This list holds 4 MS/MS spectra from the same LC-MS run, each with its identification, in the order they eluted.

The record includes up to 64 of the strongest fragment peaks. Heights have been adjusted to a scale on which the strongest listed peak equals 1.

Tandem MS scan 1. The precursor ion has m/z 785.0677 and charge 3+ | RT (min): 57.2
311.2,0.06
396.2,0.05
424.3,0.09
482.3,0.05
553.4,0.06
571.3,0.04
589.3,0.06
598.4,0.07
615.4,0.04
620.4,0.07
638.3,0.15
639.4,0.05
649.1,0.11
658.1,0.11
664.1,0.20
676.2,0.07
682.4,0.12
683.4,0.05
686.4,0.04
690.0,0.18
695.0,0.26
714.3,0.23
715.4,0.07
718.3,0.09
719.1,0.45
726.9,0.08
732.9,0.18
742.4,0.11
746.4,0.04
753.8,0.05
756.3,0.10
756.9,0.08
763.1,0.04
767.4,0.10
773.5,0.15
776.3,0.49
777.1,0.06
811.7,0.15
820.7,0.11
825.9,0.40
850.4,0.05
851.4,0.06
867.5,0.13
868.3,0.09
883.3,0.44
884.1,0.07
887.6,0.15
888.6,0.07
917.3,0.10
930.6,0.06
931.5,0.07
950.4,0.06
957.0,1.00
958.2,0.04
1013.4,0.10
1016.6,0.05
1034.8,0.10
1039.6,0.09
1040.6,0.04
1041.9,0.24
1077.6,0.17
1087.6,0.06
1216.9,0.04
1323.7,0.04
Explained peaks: 615.4 [y6], 714.3 [y7 +V], 1039.6 [y10 +PLD], 664.1 [y12^2 +MR], 732.9 [y13^2 +H], 776.3 [y14^2 +S], 825.9 [y15^2 +V], 883.3 [y16^2 +D], 957.0 [y17^2 +F], 638.3 [y17^3], 1013.4 [y18^2 +L], 1041.9 [y19^2 +G], 695.0 [y19^3], 742.4 [y21^3 +AA], 658.1 [b12^2], 763.1 [b14^2 +PL], 820.7 [b15^2 +D], 311.2 [b4-H2O], 424.3 [b5-H2O], 686.4 [b7-H2O], 649.1 [b12-H2O^2], 715.4 [y7 13C], 1040.6 [y10 13C]
Shortlist:
1) EAAGLFDVSHMRPLDVSGPQAR (prob. 99%)
Bonds covered: 13 of 21; Order taken from the database: M11-R12, P13-L14, S17-R22

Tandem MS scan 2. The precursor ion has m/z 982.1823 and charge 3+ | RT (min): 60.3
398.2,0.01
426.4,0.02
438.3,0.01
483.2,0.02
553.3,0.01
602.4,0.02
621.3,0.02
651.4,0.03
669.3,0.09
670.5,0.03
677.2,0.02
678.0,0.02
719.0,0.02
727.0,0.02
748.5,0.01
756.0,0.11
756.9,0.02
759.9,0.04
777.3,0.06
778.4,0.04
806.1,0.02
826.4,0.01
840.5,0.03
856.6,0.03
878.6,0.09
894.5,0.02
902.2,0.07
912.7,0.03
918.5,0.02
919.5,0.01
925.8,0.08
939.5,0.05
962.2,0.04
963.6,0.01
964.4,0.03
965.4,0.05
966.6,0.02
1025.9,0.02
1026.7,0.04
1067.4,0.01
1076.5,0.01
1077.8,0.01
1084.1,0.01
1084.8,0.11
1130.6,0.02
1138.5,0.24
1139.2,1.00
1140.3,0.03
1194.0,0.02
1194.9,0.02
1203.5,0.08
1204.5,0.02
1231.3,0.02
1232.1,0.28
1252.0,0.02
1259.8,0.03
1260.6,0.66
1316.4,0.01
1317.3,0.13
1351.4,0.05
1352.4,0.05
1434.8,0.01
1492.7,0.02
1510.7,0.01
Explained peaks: 756.0 [y13^2], 912.7 [y16^2 +ITV], 962.2 [y17^2 +V], 1138.5 [y21^2], 1203.5 [y22^2 +E], 840.5 [y24^3 +GG], 925.8 [y27^3 +AAL], 426.4 [b5], 483.2 [b6 +G], 669.3 [b8 +GE], 651.4 [b8-H2O], 670.5 [b8 13C]
Shortlist:
1) AVAALGGEPQGAVITVPAYFDDAQRQATK (prob. 90%)
Bonds covered: 8 of 28; Order taken from the database: A1-V2, A3-L5, P9-A12, I14-V16, P17-K29

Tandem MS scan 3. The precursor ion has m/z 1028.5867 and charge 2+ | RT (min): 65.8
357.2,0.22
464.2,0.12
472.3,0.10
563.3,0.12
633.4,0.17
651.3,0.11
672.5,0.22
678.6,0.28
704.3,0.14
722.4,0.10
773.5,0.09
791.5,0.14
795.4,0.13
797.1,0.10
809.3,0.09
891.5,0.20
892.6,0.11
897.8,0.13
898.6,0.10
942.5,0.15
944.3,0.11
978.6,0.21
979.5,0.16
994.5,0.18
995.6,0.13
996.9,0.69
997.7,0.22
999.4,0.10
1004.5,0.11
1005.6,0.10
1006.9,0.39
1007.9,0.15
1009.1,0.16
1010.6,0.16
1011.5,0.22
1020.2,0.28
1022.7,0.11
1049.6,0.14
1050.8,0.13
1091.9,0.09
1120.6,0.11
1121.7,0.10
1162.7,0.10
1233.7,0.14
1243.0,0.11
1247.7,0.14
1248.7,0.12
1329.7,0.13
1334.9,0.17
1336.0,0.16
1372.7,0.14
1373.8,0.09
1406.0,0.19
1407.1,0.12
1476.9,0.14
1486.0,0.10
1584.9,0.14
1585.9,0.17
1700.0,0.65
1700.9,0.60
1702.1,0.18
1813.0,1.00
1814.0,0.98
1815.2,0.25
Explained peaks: 357.2 [y3 +IPK], 472.3 [y4 +D], 1247.7 [y12], 1334.9 [y13 +S], 1406.0 [y14 +A], 1476.9 [y15 +A], 795.4 [y16^2 +L], 942.5 [y18^2 +FF], 651.3 [b6], 722.4 [b7 +A], 809.3 [b8 +S], 1022.7 [b10 +GR], 1372.7 [b14], 1486.0 [b15 +L], 1584.9 [b16 +V], 1700.0 [b17 +D], 1813.0 [b18 +I], 633.4 [b6-H2O], 704.3 [b7-H2O], 791.5 [b8-H2O], 1004.5 [b10-H2O], 1248.7 [y12 13C], 1336.0 [y13 13C], 1373.8 [b14 13C], 1407.1 [y14 13C], 1585.9 [b16 13C], 1700.9 [b17 13C], 1814.0 [b18 13C]
Shortlist:
1) TAFFLAASGRPGPVLVDIPK (prob. 99%)
Bonds covered: 12 of 19; Order taken from the database: T1-A2, G9-R10, P11-V14, P19-K20

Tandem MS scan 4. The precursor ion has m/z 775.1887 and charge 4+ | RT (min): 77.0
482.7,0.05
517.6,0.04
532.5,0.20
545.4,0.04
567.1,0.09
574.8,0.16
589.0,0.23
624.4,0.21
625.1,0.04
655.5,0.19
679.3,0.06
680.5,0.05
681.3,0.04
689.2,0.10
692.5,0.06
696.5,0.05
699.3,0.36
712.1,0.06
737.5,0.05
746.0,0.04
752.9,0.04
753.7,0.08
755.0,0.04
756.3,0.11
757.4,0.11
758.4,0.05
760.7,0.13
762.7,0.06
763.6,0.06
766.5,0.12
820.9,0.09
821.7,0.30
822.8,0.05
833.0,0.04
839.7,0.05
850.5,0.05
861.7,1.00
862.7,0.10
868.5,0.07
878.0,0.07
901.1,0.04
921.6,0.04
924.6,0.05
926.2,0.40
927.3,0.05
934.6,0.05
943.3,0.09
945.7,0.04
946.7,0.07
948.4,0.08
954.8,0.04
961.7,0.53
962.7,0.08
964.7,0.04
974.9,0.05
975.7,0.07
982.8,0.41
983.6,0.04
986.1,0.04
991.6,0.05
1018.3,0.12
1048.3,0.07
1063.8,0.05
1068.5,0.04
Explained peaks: 756.3 [y15^2], 861.7 [y17^2 +PI], 574.8 [y17^3], 926.2 [y18^2 +E], 961.7 [y19^2 +A], 1018.3 [y20^2 +L], 948.4 [y29^3], 532.5 [b12^2], 589.0 [b13^2 +L], 624.4 [b14^2 +A], 766.5 [a9]
Shortlist:
1) AALAADPAIVAVLAEPIQGEGGVRPAPAGFLR (prob. 90%)
Bonds covered: 6 of 31; Order taken from the database: A1-L3, A4-V12, P16-I17, Q18-R32

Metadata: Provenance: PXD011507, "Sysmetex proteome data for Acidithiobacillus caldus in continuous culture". Sample origin: Acidithiobacillus caldus. Acetone-precipitated proteins dissolved in urea/thiourea, reduced with DTT, alkylated with iodoacetamide, digested with LysC then trypsin, desalted on STAGE tips; nano-LC with a 180 min gradient, Orbitrap MS/MS, positive mode, data-dependent acquisition. Recorded for this sample: strain: DSM 8584; genome: GCF_000175575.2; setting: axenic continuous culture, 38 °C; medium: Mackintosh basal salt medium with 5 mM potassium tetrathionate, pH 2.0. The proteins had been digested by trypsin. Instrument: LTQ Orbitrap Elite, CID. The fragment scans are low resolution (about ±0.5 m/z).